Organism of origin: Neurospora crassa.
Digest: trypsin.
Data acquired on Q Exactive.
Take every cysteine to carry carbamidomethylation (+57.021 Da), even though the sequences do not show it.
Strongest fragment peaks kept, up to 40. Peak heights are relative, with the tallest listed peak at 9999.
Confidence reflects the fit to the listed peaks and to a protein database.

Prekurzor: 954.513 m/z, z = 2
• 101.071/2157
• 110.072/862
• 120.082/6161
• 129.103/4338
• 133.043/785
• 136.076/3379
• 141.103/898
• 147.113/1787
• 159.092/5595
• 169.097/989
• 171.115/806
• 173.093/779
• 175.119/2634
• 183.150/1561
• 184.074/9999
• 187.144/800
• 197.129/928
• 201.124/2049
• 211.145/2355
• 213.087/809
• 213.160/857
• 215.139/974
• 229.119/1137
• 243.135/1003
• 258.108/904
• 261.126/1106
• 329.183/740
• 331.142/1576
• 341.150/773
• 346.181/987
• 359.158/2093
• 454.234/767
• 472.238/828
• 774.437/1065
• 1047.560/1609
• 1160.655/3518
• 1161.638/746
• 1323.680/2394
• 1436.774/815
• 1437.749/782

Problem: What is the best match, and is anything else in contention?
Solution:
1. TAADLLYLCLTTLLGNR	99%

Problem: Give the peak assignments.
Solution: 175.119 -> y1; 346.181 -> y3; 774.437 -> y7; 1047.560 -> y9; 1160.655 -> y10; 1436.774 -> y12; 173.093 -> b2; 359.158 -> b4; 472.238 -> b5; 341.150 -> b4-H2O; 454.234 -> b5-H2O; 258.108 -> int AAD; 133.043 -> immonium C(cam); 136.076 -> immonium Y